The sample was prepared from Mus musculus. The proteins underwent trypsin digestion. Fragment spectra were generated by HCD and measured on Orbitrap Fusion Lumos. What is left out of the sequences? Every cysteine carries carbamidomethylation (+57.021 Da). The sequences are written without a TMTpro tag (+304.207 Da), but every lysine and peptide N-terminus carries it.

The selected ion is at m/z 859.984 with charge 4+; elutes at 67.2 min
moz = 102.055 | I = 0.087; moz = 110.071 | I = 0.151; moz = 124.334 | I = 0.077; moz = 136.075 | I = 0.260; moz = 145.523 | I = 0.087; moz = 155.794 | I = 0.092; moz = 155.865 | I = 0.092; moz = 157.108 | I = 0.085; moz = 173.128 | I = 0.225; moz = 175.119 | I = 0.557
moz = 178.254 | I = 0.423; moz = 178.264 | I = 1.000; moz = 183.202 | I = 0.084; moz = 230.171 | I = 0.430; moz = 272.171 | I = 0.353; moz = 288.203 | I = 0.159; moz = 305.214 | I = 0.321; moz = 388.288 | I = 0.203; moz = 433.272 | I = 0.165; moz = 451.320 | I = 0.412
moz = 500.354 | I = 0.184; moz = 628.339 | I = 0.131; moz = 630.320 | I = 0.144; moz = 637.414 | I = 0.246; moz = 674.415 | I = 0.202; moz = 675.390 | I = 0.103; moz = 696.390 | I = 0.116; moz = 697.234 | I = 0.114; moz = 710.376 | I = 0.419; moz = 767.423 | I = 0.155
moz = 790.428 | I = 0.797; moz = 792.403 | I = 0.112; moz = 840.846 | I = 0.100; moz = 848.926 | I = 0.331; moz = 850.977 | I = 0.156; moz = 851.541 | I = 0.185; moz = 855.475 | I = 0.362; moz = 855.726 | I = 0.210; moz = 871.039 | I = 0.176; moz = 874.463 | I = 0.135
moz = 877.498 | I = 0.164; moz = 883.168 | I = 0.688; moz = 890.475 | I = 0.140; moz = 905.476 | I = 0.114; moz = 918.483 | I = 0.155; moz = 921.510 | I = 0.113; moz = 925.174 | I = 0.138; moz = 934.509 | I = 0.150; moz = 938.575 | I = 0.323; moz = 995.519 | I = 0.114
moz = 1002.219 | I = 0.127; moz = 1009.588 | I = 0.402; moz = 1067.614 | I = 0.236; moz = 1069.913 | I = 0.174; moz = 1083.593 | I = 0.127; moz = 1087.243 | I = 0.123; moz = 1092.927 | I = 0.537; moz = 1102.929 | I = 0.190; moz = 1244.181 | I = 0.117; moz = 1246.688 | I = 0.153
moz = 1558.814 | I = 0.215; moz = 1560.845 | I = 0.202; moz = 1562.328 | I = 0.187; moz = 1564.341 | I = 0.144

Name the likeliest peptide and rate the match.
QLEDGRTLSDYNIQKESTLHLVLR
ID confidence: 0.99

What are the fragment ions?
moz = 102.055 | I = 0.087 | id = Imm-E; moz = 110.071 | I = 0.151 | id = Imm-H; moz = 124.334 | I = 0.077 | id = n/a; moz = 136.075 | I = 0.260 | id = Imm-Y; moz = 145.523 | I = 0.087 | id = n/a; moz = 155.794 | I = 0.092 | id = n/a; moz = 155.865 | I = 0.092 | id = n/a; moz = 157.108 | I = 0.085 | id = y1-H2O; moz = 173.128 | I = 0.225 | id = n/a; moz = 175.119 | I = 0.557 | id = y1
moz = 178.254 | I = 0.423 | id = n/a; moz = 178.264 | I = 1.000 | id = n/a; moz = 183.202 | I = 0.084 | id = n/a; moz = 230.171 | I = 0.430 | id = n/a; moz = 272.171 | I = 0.353 | id = n/a; moz = 288.203 | I = 0.159 | id = y2; moz = 305.214 | I = 0.321 | id = cleaved tag; moz = 388.288 | I = 0.203 | id = n/a; moz = 433.272 | I = 0.165 | id = b1; moz = 451.320 | I = 0.412 | id = n/a
moz = 500.354 | I = 0.184 | id = y4; moz = 628.339 | I = 0.131 | id = n/a; moz = 630.320 | I = 0.144 | id = n/a; moz = 637.414 | I = 0.246 | id = y5; moz = 674.415 | I = 0.202 | id = n/a; moz = 675.390 | I = 0.103 | id = b3; moz = 696.390 | I = 0.116 | id = n/a; moz = 697.234 | I = 0.114 | id = n/a; moz = 710.376 | I = 0.419 | id = b10(2+); moz = 767.423 | I = 0.155 | id = n/a
moz = 790.428 | I = 0.797 | id = b4; moz = 792.403 | I = 0.112 | id = n/a; moz = 840.846 | I = 0.100 | id = n/a; moz = 848.926 | I = 0.331 | id = b12(2+); moz = 850.977 | I = 0.156 | id = n/a; moz = 851.541 | I = 0.185 | id = y7; moz = 855.475 | I = 0.362 | id = prec-H2O(4+); moz = 855.726 | I = 0.210 | id = prec-NH3(4+); moz = 871.039 | I = 0.176 | id = y12(2+); moz = 874.463 | I = 0.135 | id = n/a
moz = 877.498 | I = 0.164 | id = n/a; moz = 883.168 | I = 0.688 | id = y20(3+); moz = 890.475 | I = 0.140 | id = n/a; moz = 905.476 | I = 0.114 | id = b13(2+); moz = 918.483 | I = 0.155 | id = n/a; moz = 921.510 | I = 0.113 | id = y21(3+); moz = 925.174 | I = 0.138 | id = n/a; moz = 934.509 | I = 0.150 | id = n/a; moz = 938.575 | I = 0.323 | id = y8; moz = 995.519 | I = 0.114 | id = n/a
moz = 1002.219 | I = 0.127 | id = y23(3+); moz = 1009.588 | I = 0.402 | id = y14(2+); moz = 1067.614 | I = 0.236 | id = y9; moz = 1069.913 | I = 0.174 | id = n/a; moz = 1083.593 | I = 0.127 | id = n/a; moz = 1087.243 | I = 0.123 | id = n/a; moz = 1092.927 | I = 0.537 | id = n/a; moz = 1102.929 | I = 0.190 | id = n/a; moz = 1244.181 | I = 0.117 | id = n/a; moz = 1246.688 | I = 0.153 | id = n/a
moz = 1558.814 | I = 0.215 | id = n/a; moz = 1560.845 | I = 0.202 | id = n/a; moz = 1562.328 | I = 0.187 | id = n/a; moz = 1564.341 | I = 0.144 | id = n/a

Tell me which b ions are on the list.
b1, b3, b4, b10, b12 and b13.

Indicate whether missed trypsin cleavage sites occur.
Total missed: 2 (after R6 and K15).